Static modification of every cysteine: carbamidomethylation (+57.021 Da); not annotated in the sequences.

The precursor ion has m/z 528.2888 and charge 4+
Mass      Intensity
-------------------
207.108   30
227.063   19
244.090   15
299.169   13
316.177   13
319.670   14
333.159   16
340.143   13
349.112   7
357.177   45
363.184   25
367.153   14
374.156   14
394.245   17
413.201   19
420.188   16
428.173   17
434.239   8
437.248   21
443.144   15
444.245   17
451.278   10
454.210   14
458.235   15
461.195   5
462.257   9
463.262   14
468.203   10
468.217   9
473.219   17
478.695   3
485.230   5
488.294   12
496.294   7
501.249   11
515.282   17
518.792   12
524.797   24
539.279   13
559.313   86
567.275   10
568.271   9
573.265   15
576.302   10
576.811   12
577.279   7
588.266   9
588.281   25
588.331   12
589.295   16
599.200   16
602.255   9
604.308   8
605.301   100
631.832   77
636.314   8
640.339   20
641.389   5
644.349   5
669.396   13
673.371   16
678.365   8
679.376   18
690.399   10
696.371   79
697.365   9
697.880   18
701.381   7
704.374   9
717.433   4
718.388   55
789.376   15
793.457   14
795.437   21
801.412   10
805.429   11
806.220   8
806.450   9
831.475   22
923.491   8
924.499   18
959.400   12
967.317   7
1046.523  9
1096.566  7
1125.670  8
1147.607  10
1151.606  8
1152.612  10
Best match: GKSFNAILQDIQVHPVTDK [99%]
Modified residues: none | Formula: C94H152N26O29 | Mass error: +2.0 ppm | Explained intensity: 47% | Cleavages seen: 11 of 18 | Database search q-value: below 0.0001 | Protein's organism: Flavobacterium johnsoniae | Residues the ladder does not order: G1-A6, T17-K19
Peak identities: 299.169 is int. NAI; 333.159 is int. FNA; 357.177 is int. LQD; 363.184 is y3; 413.201 is int. PVTD; 420.188 is int. SFNA; 444.245 is y4-H2O; 462.257 is y4; 518.792 is y9²⁺; 559.313 is y5; 576.302 is y10²⁺; 588.281 is b6-NH3; 605.301 is b6; 631.832 is y11-NH3²⁺; 640.339 is y11²⁺; 678.365 is y6-H2O; 696.371 is y6; 718.388 is b7; 795.437 is y7; 831.475 is b8; 923.491 is y8; 1151.606 is y10; 1152.612 is y10 M+1

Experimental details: Sample species: Flavobacterium johnsoniae. Experimental condition: medium: CYE medium. Protease: trypsin. Instrument used: timsTOF Pro.